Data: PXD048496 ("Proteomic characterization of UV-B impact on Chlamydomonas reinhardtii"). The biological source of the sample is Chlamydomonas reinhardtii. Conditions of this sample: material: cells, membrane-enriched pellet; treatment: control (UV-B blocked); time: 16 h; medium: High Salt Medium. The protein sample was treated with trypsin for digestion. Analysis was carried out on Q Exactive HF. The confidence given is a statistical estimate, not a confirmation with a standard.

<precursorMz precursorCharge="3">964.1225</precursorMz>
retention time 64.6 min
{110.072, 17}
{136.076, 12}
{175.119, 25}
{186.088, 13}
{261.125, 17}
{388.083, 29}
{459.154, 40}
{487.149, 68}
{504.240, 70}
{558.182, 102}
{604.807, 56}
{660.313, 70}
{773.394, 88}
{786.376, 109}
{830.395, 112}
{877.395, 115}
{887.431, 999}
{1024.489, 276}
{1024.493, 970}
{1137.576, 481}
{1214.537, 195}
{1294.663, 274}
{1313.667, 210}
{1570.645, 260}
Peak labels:
110.07 → Imm-H
175.12 → y(1)
186.09 → internal-NA
388.08 → b(3)
459.15 → a(4)
487.15 → b(4)
504.24 → y(9)-17(2+)
558.18 → b(5)
604.81 → y(11)(2+)
660.31 → y(5)
773.39 → y(6)
877.40 → b(17)(2+)
887.43 → y(8)
1024.49 → y(9)
1137.58 → y(10)
Leading candidate: C(+39.99)DEVAAALREDGINANALHGGLNQNER - 40%